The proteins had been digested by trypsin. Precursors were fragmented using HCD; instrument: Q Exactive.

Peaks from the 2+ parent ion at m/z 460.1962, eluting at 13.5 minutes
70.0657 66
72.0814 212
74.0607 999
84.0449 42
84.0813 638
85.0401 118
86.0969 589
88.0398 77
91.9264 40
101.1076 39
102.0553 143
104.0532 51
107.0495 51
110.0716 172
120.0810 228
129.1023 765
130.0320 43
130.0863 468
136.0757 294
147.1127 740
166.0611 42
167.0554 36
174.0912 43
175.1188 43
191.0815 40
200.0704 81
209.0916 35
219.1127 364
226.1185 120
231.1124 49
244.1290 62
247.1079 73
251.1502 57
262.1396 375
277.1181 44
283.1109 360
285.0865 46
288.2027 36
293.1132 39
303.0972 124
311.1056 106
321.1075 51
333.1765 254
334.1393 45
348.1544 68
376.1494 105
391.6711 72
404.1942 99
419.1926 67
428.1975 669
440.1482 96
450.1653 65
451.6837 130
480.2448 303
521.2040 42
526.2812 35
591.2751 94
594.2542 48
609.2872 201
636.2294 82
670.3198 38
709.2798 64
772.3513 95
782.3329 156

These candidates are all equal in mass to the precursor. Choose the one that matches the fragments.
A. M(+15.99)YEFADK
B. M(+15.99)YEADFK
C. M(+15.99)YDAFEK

Pick A, M(+15.99)YEFADK.

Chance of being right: 99%
Ion assignments:
- 84.0449: E-H2O immonium
- 84.0813: K-NH3 immonium
- 88.0398: D immonium
- 101.1076: K immonium
- 102.0553: E immonium
- 104.0532: M immonium
- 120.0810: F immonium
- 129.1023: y1-H2O
- 130.0863: y1-NH3
- 136.0757: Y immonium
- 147.1127: y1
- 244.1290: y2-H2O
- 247.1079: b2-CH4SO
- 262.1396: y2
- 283.1109: a2
- 311.1056: b2
- 333.1765: y3
- 334.1393: int. FAD
- 348.1544: int. EFA
- 376.1494: b3-CH4SO
- 428.1975: parent-CH4SO²⁺
- 440.1482: b3
- 451.6837: parent-NH3²⁺
- 480.2448: y4
- 591.2751: y5-H2O
- 594.2542: b5-CH4SO
- 609.2872: y5
- 709.2798: b6-CH4SO
- 772.3513: y6